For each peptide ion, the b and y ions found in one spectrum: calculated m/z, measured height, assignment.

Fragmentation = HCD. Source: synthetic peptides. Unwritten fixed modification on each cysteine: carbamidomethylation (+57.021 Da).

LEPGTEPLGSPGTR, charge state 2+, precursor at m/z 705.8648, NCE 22
1168.596/50(y12) 913.474/10(y9) 784.431/70(y8) 627.298/20(b6) 584.801/999(y12^2+) 243.134/30(b2)

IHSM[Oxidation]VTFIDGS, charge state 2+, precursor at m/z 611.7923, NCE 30
1060.513/230(b9) 945.486/380(b8) 832.402/999(b7) 685.334/370(b6) 639.298/30(y6) 584.286/340(b5)
538.251/50(y5) 485.218/120(b4) 473.247/40(b8^2+) 416.705/110(b7^2+) 391.182/100(y4) 343.171/170(b6^2+)
338.182/50(b3) 278.098/280(y3) 251.150/170(b2) 163.071/410(y2) 106.050/210(y1)

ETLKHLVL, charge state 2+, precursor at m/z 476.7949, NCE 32
821.488/279(b7) 722.420/999(b6) 609.336/674(b5) 481.313/139(y4) 412.274/116(y7^2+) 411.248/232(b7^2+)
361.713/325(b6^2+) 305.171/139(b5^2+) 231.170/604(y2) 231.098/163(b2) 132.102/651(y1)

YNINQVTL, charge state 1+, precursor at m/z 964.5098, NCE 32
833.415/20(b7) 732.367/150(b6) 633.299/440(b5) 505.241/320(b4) 460.277/20(y4) 391.198/310(b3)
278.114/999(b2) 233.150/60(y2)

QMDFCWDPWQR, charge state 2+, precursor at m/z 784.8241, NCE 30
1440.582/10(y10) 1309.542/100(y9) 1194.515/70(y8) 1047.447/150(y7) 887.416/160(y6) 701.337/150(y5)
586.310/999(y4) 524.227/10(y7^2+) 522.202/40(b4) 489.257/30(y3) 375.133/50(b3) 303.178/50(y2)
260.106/40(b2) 175.119/90(y1)